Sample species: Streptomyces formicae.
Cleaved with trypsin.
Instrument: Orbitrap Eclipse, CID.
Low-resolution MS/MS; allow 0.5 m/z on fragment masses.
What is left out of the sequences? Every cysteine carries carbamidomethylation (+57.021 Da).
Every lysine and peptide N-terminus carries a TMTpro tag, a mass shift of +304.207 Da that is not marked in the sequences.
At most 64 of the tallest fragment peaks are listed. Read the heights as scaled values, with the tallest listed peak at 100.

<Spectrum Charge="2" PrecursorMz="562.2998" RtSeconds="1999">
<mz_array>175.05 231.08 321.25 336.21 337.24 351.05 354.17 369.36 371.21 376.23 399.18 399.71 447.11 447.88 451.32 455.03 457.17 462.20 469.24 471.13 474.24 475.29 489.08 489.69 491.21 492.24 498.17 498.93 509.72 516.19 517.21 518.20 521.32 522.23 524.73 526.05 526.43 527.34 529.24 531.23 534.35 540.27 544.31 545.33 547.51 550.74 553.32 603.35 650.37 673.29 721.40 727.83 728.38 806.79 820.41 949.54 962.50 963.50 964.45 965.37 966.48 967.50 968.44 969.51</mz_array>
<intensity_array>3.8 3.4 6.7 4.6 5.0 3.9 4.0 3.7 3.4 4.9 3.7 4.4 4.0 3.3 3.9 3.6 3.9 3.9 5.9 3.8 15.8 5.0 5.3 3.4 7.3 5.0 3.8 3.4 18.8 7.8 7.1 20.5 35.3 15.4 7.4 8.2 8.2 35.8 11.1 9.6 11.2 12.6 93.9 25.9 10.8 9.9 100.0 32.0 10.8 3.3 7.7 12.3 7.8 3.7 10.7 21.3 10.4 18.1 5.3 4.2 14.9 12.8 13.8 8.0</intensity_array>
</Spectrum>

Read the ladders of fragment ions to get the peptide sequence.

The precursor, m/z 562.2998 with charge state 2+, has neutral mass 1122.585 Da.

Beginning at water plus a proton (19.018), read the y ions from the C-terminus:
y1 175.05: +156.03 = R
y ion 474.24: +299.19 = possibly L/I + W (order not shown)
y ion 603.35: +129.11 = E
Subtract the last y ion from the whole peptide (MH+): 520.24 = possibly D + T, or E + S, after taking off the terminal +304.21 (order not shown)

In the b series, reading runs from the N-terminus and begins at a proton (1.007):
b2 521.32: +520.31 = possibly D + T, or E + S, after taking off the terminal +304.21 (order not shown)
b3 650.37: +129.05 = E
b4 721.40: +71.03 = A
b5 820.41: +99.01 = V
b6 949.54: +129.13 = E
Subtract the last b ion from the whole peptide (MH+, less water): 156.04 = R

These singly charged ions give only part of the sequence: (520.31 Da)EAVER.

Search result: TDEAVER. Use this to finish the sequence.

The gap of 520.31 is (tmtpro)-TD, calculated 520.282.
Its calculated mass is 1122.584 Da, and the precursor gives 1122.585.

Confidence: 95%
Assignments:
- 175.05: y1
- 474.24: y4
- 603.35: y5
- 521.32: b2
- 650.37: b3
- 721.40: b4
- 820.41: b5
- 949.54: b6
- 553.32: precursor-H2O(2+)
- 475.29: y4+i
- 522.23: b2+i